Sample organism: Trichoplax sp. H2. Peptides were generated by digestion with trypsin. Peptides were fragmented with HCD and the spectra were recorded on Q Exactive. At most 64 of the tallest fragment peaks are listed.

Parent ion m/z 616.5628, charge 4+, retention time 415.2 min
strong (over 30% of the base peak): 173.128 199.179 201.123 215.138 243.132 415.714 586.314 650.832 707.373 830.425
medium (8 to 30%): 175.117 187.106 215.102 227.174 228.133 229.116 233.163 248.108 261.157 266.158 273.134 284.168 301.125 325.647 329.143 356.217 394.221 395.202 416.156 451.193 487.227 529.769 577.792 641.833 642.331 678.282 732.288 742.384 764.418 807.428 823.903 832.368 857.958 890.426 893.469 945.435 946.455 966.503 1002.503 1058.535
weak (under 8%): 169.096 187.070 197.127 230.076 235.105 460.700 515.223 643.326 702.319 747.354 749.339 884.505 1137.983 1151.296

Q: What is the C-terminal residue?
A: The residue is lysine (K).

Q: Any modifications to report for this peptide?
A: Negative.

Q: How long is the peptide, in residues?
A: It contains 20 residues.

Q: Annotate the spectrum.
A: int(SL-CO) at 173.128, a2 at 187.106, int(LI-CO) at 199.179, int(SL) at 201.123, b2 at 215.102, int(IE-CO) at 215.138, int(LI) at 227.174, int(ID) at 229.116, int(DN) at 230.076, int(YA) at 235.105, int(IE) at 243.132, y2-H2O at 266.158, int(NW-CO) at 273.134, y2 at 284.168, int(NW) at 301.125, b3 at 329.143, int(LIE) at 356.217, y3-NH3 at 395.202, y6++ at 415.714, int(DNW) at 416.156, a4 at 487.227, b4 at 515.223, y8++ at 529.769, y9-NH3++ at 577.792, y9++ at 586.314, y10-H2O++ at 641.833, y10-NH3++ at 642.331, y10++ at 650.832, b5 at 678.282, y11++ at 707.373, b6-NH3 at 732.288, y13++ at 807.428, y6 at 830.425, b7-H2O at 832.368, y14++ at 857.958, y15++ at 893.469, y7 at 945.435, y16-NH3++ at 966.503, y8 at 1058.535

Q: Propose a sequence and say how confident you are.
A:
1. VDNWYATSLIELIDFRDQHK (prob. 0.99)

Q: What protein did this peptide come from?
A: Protein-serine/threonine kinase (TRIADDRAFT_20860, B3RPM0, Trichoplax adhaerens), residues 79 to 98.

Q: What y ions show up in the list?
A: y2, y6, y7, y8, y9, y10, y11, y13, y14 and y15.